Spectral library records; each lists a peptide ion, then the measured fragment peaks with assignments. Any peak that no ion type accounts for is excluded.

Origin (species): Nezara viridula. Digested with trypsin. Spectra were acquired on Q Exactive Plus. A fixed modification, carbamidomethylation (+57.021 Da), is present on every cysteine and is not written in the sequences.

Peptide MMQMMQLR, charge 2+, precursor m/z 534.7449
<pre>
84.045 192 "immonium Q-NH3"
86.097 420 "immonium L/I"
101.071 502 "immonium Q"
104.053 871 "immonium M"
175.119 243 "y1"
235.093 656 "a2"
260.106 167 "internal MQ"
263.088 212 "b2"
288.202 153 "y2"
374.120 54 "b3-NH3"
391.146 262 "b3"
399.234 57 "y3-NH3"
416.262 177 "y3"
547.301 410 "y4"
678.342 736 "y5"
789.375 226 "y6-NH3"
806.400 1000 "y6"
937.443 251 "y7"
</pre>
Certainty: very high, 99%

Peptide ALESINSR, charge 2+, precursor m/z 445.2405
<pre>
84.045 18 "immonium E-H2O"
86.097 547 "immonium L/I"
102.055 48 "immonium E"
157.133 1000 "a2"
175.119 47 "y1"
185.128 398 "b2"
215.139 40 "internal LE-CO"
243.134 46 "internal LE"
262.151 50 "y2"
314.172 24 "b3"
359.166 56 "y3-NH3"
376.193 143 "y3"
383.190 18 "b4-H2O"
400.718 18 "y7-H2O^2+"
489.278 84 "y4"
576.309 440 "y5"
687.341 92 "y6-H2O"
705.351 623 "y6"
</pre>
Certainty: very high, 99%

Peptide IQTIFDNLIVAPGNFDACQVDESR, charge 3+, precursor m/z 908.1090
<pre>
242.149 196 "b2"
262.150 192 "y2"
269.123 83 "internal PGN"
391.192 175 "y3"
416.190 61 "internal PGNF"
506.218 189 "y4"
531.220 219 "y9-H2O^2+"
605.293 66 "y5"
733.346 167 "y6"
739.307 61 "y13-NH3^2+"
747.816 1000 "y13^2+"
783.327 298 "y14^2+"
815.397 163 "b7-NH3"
832.416 76 "b7"
893.380 271 "y7"
927.490 57 "b8-H2O"
945.494 296 "b8"
964.413 400 "y8"
1041.564 68 "b9-NH3"
1079.428 333 "y9"
1226.513 180 "y10"
1397.578 153 "y12"
1477.597 89 "y13-NH3"
1494.620 684 "y13"
1565.656 166 "y14"
</pre>
Certainty: very high, 99%

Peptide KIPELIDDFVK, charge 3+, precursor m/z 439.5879
<pre>
102.055 41 "immonium E"
120.081 385 "immonium F"
129.102 336 "y1-H2O"
130.086 86 "y1-NH3"
147.113 190 "y1"
199.108 93 "internal PE-CO"
214.191 30 "a2"
224.175 31 "b2-H2O"
227.102 345 "internal PE"
231.061 78 "internal DD"
235.108 42 "internal DF-CO"
242.187 99 "b2"
246.181 192 "y2"
263.103 49 "internal DF"
322.176 42 "internal IPE-H2O"
340.186 620 "internal IPE"
344.143 54 "internal IDD"
368.695 37 "y6^2+"
378.129 390 "internal DDF"
393.250 159 "y3"
451.254 65 "b4-NH3"
453.272 49 "internal IPEL"
468.282 334 "b4"
477.197 76 "internal DDFV"
491.213 45 "internal IDDF"
508.276 214 "y4"
553.370 282 "a5"
563.357 46 "b5-H2O"
564.339 191 "b5-NH3"
581.365 363 "b5"
623.303 1000 "y5"
736.386 315 "y6"
849.466 43 "y7"
</pre>
Certainty: very high, 99%